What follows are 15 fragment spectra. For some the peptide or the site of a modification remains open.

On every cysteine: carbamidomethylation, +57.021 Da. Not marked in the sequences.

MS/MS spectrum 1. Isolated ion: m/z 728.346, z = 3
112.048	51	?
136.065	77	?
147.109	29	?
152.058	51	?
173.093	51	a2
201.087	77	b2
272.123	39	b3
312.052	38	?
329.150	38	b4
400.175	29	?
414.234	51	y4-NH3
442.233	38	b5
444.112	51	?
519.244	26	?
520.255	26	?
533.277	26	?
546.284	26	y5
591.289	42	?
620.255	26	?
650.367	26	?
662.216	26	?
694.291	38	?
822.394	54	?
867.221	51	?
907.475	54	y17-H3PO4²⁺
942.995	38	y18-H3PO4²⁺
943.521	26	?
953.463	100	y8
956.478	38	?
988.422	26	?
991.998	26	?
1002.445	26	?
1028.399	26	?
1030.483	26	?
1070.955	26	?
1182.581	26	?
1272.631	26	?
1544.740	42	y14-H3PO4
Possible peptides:
1) AEAGIVISAS[Phospho]HNPFYDNGIK (45%)
2) AEAGIVIS[Phospho]ASHNPFYDNGIK (45%)
Protein: Phosphoglucosamine mutase (glmM, Q8X9L2)
Residues: 93-112
Protein's organism: Escherichia coli

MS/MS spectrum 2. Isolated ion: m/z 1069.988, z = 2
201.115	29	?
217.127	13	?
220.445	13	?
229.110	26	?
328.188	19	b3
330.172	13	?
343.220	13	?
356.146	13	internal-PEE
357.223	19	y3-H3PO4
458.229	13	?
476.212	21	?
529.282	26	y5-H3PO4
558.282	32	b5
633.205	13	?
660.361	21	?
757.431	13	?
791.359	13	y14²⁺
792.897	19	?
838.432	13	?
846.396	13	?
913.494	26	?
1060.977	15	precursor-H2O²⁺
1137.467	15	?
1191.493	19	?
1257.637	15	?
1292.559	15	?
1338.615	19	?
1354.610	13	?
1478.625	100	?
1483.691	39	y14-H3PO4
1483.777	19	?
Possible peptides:
1) VEVETPEENTGDVIGDLS[Phospho]R (55%)
2) VEVETPEENT[Phospho]GDVIGDLSR (5%)

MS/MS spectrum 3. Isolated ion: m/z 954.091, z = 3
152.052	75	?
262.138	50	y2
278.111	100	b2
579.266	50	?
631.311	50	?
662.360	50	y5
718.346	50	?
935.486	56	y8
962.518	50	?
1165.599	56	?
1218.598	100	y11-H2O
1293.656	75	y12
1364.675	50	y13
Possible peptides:
1) NYTPY[Phospho]EGDESFLAGATEATTTLWDK (50%)
2) NYT[Phospho]PYEGDESFLAGATEATTTLWDK (25%)
3) NY[Phospho]TPYEGDESFLAGATEATTTLWDK (10%)
4) NYTPYEGDES[Phospho]FLAGATEATTTLWDK (5%)
Protein: Formate acetyltransferase 1 (pflB, P09373)
Residues: 33-57
Protein's organism: Escherichia coli

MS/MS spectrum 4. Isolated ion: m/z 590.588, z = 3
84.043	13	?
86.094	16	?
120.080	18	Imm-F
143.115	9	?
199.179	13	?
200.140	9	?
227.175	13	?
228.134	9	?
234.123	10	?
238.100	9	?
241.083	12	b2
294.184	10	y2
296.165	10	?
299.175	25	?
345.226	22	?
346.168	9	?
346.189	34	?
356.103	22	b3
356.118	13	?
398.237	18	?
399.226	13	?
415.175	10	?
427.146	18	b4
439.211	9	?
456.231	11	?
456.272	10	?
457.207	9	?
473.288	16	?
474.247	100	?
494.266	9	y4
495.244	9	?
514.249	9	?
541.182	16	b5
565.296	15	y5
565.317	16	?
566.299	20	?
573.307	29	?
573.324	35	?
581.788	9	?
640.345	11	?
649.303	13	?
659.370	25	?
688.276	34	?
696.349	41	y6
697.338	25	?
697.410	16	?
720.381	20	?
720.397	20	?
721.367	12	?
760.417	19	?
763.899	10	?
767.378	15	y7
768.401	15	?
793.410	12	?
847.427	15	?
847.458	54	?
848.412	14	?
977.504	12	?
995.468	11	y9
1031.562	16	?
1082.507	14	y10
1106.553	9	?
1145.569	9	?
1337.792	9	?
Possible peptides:
1) [Gln->pyro-Glu]-QEDANFSNNAMAEAFK (99%)
Modified residues: cyclisation to pyroglutamate on the N-terminus
Monoisotopic mass: 1768.7363 Da
Protein: Small ribosomal subunit protein bS1 (rpsA, P0AG69)
Residues: 537-552
Protein's organism: Escherichia coli

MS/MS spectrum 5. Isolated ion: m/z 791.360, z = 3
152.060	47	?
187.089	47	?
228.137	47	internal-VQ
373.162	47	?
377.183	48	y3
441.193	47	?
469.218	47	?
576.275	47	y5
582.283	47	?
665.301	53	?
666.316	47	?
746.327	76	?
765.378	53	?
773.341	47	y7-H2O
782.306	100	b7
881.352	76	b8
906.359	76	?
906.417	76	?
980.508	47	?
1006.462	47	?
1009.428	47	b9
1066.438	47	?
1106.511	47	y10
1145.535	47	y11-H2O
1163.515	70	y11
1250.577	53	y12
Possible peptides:
1) VETT[Phospho]DGVVQLSGTVDSQAQSDR (50%)
2) VET[Phospho]TDGVVQLSGTVDSQAQSDR (40%)
Protein: Osmotically-inducible protein Y (osmY, P0AFH8)
Residues: 159-180
Protein's organism: Escherichia coli

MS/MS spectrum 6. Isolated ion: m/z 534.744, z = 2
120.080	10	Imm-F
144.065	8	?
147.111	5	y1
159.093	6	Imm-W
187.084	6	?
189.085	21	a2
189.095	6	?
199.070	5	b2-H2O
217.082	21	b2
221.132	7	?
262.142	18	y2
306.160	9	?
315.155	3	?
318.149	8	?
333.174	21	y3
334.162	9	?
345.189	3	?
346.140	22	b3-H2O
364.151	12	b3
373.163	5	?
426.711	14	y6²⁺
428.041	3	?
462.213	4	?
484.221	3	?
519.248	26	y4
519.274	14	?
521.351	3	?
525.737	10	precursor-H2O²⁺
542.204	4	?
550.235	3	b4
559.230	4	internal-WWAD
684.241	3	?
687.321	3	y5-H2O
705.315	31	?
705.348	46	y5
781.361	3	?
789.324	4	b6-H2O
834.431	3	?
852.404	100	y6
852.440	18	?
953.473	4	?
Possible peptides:
1) DTFWWADK (99%)
Modified residues: none
Monoisotopic mass: 1067.4712 Da
Protein: Phosphoenolpyruvate carboxykinase (ATP) (pckA, Q8X733)
Residues: 80-87
Protein's organism: Escherichia coli

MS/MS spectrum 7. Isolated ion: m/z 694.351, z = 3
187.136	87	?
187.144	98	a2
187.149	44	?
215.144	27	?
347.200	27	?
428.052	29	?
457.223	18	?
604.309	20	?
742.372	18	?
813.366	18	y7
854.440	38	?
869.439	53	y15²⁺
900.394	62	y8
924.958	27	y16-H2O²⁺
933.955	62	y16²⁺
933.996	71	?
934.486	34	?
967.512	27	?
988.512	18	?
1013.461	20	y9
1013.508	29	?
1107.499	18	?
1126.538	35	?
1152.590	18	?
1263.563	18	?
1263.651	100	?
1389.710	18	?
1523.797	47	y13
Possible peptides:
1) TIEDVFIHLLSDTYSAEK (90%)
Modified residues: none
Monoisotopic mass: 2080.0365 Da
Protein: Protein YciF (yciF, P21362)
Residues: 5-22
Protein's organism: Escherichia coli

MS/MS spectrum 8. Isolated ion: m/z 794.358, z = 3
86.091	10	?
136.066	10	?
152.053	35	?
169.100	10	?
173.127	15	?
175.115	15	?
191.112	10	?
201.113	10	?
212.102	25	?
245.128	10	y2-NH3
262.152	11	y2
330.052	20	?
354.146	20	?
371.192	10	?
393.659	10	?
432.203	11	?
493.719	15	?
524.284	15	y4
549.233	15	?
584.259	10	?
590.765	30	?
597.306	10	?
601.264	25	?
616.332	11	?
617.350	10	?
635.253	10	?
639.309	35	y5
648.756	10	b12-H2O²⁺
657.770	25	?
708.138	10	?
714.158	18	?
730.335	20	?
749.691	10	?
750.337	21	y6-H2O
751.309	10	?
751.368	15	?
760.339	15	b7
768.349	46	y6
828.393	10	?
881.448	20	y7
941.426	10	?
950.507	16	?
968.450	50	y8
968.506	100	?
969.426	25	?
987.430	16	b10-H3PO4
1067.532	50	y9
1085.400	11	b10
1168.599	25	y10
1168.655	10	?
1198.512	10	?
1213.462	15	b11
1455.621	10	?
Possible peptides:
1) FASTHTDS[Phospho]SAQTVSLEDYVSR (45%)
2) FASTHTDSS[Phospho]AQTVSLEDYVSR (25%)
3) FAS[Phospho]THTDSSAQTVSLEDYVSR (15%)
4) FAST[Phospho]HTDSSAQTVSLEDYVSR (5%)
Protein: Chaperone protein HtpG (htpG, P0A6Z5)
Residues: 402-422
Protein's organism: Escherichia coli

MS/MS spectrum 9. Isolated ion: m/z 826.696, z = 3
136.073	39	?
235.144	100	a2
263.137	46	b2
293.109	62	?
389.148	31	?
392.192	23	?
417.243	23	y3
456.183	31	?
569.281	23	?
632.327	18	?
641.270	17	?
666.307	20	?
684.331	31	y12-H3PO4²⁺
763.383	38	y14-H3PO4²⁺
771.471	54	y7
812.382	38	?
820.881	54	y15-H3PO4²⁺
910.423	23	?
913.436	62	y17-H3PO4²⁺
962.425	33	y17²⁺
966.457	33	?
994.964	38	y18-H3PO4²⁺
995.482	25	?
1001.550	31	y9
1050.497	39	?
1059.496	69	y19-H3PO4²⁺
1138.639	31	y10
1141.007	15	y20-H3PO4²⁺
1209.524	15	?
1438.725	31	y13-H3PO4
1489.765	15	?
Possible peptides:
1) VYEYNADSAS[Phospho]CHTEAGLILER (75%)
2) VYEYNADS[Phospho]ASCHTEAGLILER (15%)
3) VYEYNADSASCHT[Phospho]EAGLILER (5%)
Protein: Bifunctional glutathionylspermidine synthetase/amidase (gss, P0AES0)
Residues: 328-348
Protein's organism: Escherichia coli

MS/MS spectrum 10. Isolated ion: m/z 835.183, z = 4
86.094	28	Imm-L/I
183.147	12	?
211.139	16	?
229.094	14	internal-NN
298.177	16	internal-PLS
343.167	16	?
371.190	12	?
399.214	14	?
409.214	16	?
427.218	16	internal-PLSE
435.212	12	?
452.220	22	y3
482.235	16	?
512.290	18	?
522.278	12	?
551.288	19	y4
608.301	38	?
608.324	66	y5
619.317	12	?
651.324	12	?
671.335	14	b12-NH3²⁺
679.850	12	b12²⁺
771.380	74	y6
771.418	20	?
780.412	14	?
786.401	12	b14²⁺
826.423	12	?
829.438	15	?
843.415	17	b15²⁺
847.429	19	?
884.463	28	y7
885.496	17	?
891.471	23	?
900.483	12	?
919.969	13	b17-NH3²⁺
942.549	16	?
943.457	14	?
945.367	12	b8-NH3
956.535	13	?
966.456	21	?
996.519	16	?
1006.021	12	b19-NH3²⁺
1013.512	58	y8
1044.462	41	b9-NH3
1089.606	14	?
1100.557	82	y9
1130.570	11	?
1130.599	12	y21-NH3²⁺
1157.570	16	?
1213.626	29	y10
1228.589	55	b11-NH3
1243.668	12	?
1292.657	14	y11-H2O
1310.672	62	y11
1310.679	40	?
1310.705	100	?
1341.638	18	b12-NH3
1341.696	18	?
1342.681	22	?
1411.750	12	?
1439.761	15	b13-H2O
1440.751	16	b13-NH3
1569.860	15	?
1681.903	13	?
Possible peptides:
1) QPLQS[Phospho]GDRVIALVNNLGATPLSELYGVYNR (90%)
Modified residues: phosphorylation on S5
Monoisotopic mass: 3336.6868 Da
Protein: PEP-dependent dihydroxyacetone kinase, dihydroxyacetone-binding subunit DhaK (dhaK, P76015)
Residues: 270-299
Protein's organism: Escherichia coli

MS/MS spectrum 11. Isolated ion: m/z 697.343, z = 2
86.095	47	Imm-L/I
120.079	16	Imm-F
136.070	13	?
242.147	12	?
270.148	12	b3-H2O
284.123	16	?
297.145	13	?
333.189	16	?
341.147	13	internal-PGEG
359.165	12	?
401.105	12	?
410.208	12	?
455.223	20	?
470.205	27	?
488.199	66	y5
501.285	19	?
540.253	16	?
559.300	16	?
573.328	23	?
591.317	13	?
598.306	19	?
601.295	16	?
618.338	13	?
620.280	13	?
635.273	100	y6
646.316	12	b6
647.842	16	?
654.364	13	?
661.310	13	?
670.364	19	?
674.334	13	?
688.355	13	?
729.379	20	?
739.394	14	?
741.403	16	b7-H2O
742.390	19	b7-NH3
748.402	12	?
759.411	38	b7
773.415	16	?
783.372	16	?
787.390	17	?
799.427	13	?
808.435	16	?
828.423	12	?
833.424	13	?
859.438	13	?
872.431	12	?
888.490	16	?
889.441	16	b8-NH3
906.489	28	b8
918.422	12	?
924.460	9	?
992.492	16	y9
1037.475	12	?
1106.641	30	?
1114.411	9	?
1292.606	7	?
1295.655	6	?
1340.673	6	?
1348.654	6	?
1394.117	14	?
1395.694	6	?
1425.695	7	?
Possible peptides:
1) SSINPFLFPGEGE (90%)
Modified residues: none
Monoisotopic mass: 1392.6561 Da
Protein: Protein FdhE (fdhE, Q8X8B9)
Residues: 297-309
Protein's organism: Escherichia coli

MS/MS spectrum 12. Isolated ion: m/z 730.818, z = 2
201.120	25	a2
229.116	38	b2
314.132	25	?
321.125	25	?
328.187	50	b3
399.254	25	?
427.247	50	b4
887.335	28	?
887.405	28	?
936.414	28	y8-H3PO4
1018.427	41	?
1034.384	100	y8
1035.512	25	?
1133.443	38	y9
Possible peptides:
1) DLVVFT[Phospho]DENNSK (55%)
2) DLVVFTDENNS[Phospho]K (30%)
Protein: Lipopolysaccharide core heptose(II) kinase WaaY (waaY, P27240)
Residues: 9-20
Protein's organism: Escherichia coli

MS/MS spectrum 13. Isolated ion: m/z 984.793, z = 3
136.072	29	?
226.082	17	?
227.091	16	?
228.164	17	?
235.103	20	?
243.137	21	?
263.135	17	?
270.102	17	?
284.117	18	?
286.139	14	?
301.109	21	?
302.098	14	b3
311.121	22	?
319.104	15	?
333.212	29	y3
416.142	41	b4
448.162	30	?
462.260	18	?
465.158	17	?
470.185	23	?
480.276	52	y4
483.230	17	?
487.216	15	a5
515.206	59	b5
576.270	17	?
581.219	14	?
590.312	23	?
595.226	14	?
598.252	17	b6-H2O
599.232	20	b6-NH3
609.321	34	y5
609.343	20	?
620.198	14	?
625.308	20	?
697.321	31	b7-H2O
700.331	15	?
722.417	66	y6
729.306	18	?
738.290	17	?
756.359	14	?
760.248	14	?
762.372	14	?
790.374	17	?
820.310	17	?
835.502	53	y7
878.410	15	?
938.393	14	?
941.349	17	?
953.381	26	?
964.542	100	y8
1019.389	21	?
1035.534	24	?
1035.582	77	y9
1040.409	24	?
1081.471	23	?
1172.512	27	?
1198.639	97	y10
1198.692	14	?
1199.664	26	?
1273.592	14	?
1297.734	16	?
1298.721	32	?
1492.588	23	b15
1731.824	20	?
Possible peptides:
1) DGENVTVSCAEGDTGYVYAELLEFSVK (90%)
Modified residues: only the fixed ones
Monoisotopic mass: 2951.3382 Da
Protein: Phosphoenolpyruvate synthase (ppsA, P23538)
Residues: 446-472
Protein's organism: Escherichia coli

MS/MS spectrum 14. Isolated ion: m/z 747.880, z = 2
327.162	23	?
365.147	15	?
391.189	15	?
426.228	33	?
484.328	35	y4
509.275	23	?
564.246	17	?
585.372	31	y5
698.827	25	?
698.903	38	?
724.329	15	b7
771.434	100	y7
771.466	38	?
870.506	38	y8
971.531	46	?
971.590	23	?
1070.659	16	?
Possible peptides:
1) LSGS[Phospho]VTVGETPVIR (65%)
2) LS[Phospho]GSVTVGETPVIR (20%)
Protein: PTS system glucose-specific EIIA component (crr, P69783)
Residues: 153-166
Protein's organism: Escherichia coli

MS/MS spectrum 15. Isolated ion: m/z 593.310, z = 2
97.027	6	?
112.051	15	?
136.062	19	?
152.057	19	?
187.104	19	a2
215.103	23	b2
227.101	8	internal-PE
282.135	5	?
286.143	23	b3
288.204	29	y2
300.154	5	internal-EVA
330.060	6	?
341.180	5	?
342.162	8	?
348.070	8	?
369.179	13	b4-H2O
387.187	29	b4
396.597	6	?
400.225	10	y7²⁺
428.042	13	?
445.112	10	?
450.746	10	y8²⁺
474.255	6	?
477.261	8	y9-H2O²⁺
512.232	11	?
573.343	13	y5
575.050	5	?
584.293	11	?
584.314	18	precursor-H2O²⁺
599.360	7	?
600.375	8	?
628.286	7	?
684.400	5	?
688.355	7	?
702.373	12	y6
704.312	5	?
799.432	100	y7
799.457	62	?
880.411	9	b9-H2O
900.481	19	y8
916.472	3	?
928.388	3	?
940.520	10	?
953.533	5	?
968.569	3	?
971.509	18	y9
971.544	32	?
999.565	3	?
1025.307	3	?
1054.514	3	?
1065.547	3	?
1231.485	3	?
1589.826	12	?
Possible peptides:
1) DVATPEVADIR (99%)
Modified residues: none
Monoisotopic mass: 1184.6037 Da
Protein: Proline--tRNA ligase (proS, Q8X8W2)
Residues: 378-388
Protein's organism: Escherichia coli

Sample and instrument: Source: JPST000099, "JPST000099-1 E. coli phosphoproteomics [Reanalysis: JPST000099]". Sample origin: Escherichia coli. Digestion enzyme: trypsin. For these measurements the instrument was TripleTOF 5600.